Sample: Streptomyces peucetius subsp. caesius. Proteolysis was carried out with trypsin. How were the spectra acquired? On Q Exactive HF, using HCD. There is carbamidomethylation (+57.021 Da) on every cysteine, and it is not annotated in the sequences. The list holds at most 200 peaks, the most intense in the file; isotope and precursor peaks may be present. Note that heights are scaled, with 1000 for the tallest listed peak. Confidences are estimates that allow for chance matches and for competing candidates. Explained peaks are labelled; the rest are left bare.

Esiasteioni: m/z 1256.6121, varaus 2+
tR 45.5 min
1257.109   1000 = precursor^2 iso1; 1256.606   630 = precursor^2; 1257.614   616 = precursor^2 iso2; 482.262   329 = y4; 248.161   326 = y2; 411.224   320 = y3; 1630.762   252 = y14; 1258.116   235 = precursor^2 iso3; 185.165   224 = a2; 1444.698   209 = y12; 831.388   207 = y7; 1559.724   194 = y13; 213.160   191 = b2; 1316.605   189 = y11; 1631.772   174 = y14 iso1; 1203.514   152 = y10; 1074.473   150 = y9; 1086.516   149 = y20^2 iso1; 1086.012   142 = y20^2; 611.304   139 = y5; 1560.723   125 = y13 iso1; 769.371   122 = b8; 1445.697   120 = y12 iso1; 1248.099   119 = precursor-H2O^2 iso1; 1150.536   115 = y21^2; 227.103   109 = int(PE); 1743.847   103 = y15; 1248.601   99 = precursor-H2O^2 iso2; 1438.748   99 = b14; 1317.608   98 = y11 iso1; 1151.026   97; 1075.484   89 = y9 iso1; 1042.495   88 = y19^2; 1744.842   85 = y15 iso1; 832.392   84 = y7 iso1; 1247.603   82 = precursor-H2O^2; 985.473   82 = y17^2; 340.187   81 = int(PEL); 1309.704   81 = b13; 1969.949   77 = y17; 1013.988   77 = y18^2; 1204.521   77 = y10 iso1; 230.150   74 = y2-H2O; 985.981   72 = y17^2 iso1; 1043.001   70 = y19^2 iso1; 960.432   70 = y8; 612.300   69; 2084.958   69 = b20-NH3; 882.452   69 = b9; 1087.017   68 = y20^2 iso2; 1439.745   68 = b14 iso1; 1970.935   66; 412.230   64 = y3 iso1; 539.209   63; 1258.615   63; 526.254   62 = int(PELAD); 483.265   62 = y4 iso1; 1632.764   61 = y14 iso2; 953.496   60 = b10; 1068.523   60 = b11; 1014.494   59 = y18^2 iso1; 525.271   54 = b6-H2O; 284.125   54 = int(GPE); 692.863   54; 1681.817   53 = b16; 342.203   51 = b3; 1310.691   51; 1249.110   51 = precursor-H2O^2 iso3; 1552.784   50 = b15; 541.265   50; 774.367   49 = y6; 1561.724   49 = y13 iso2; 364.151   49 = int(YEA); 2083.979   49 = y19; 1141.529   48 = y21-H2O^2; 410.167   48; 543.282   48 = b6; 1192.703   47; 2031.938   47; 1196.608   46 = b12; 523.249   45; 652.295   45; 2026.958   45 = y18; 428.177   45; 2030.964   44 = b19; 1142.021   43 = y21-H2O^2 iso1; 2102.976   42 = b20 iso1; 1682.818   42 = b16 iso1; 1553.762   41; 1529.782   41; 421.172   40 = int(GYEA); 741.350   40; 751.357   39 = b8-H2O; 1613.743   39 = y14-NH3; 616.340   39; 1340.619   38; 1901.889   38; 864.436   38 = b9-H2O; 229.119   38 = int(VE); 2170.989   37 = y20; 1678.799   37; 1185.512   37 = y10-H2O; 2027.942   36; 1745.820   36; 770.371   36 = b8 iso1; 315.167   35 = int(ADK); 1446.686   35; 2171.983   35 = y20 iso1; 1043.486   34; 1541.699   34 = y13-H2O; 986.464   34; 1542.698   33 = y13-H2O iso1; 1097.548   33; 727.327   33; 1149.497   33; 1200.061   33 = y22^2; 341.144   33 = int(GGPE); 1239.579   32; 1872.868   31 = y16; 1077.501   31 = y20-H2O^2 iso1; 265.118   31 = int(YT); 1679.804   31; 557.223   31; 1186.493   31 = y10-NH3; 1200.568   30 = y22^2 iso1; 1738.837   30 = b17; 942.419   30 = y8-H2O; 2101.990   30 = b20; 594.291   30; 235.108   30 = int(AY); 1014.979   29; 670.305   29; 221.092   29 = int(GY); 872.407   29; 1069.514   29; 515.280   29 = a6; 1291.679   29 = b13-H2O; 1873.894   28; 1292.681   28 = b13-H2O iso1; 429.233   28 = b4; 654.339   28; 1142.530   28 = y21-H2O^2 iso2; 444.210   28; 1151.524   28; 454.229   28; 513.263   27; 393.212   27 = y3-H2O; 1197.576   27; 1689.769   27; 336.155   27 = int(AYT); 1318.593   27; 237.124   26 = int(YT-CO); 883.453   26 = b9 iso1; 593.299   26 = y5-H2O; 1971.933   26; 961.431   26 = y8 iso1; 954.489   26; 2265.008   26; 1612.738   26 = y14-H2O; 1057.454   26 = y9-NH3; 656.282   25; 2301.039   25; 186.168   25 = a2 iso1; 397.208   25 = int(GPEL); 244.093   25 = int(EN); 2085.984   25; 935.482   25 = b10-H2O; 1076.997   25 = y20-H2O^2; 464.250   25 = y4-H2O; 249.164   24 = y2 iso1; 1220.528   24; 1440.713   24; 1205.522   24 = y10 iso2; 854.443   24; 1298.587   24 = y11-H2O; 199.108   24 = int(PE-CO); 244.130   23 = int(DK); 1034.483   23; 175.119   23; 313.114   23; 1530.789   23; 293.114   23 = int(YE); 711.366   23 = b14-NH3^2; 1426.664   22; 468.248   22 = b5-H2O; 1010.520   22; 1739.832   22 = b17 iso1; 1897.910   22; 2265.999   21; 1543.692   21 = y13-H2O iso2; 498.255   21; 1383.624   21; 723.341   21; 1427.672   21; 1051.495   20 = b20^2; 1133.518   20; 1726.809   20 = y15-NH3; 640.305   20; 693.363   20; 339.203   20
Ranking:
* IVESGGPELADKLENEGYEAYTK (prob. 99%)
Elemental formula: C110H170N26O41 | Precursor mass error: +3.2 ppm | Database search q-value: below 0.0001 | Stretches of unproven order: T22-K23